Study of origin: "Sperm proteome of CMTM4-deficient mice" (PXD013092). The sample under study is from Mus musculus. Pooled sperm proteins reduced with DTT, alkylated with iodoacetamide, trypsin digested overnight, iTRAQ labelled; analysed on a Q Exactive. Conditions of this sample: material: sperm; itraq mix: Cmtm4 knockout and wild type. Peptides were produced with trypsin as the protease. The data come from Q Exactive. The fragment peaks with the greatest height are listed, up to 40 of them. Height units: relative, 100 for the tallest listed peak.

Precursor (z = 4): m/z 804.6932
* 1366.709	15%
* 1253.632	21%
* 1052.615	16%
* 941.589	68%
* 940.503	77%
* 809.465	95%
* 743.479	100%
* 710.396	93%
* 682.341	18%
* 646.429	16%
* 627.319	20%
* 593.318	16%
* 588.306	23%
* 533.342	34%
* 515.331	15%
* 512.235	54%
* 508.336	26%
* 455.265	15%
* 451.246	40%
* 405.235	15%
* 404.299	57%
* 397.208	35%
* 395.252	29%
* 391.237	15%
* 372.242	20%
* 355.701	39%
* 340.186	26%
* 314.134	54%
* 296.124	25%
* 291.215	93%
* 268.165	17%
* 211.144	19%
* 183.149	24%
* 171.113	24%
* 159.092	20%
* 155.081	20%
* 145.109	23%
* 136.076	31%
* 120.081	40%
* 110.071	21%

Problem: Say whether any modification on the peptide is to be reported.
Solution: Yes, namely an iTRAQ 4-plex tag on the N-terminus and an iTRAQ 4-plex tag on K27.

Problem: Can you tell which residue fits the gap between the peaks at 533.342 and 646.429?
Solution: Gap 113.087: leucine or isoleucine (L/I), residue mass 113.084.

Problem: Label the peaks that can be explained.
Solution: 291.22 y1, 404.30 y2, 533.34 y3, 646.43 y4, 743.48 y5, 372.24 y5++, 395.25 b2, 508.34 b3, 710.40 b5, 355.70 b5++, 809.47 b6, 405.24 b6++, 940.50 b7, 1253.63 b10, 627.32 b10++, 1366.71 b11, 515.33 y3-H2O, 1052.62 y8-NH3, 155.08 int PG, 171.11 int GL, 183.15 int LP-CO, 211.14 int LP, 268.17 int LPG, 296.12 int PTD-H2O, 314.13 int PTD, 340.19 int PLE, 397.21 int PGLE, 512.24 int PGLED, 110.07 immonium H, 145.11 intact tag

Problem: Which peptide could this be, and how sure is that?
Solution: [+144.1021]-IHISDVMPTDLPGLEDLGVQPTPLELK[+144.1021], near certain, 99%

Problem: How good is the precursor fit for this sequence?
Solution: The calculated m/z equals 804.6923; accordingly, the error equals +1.1 ppm.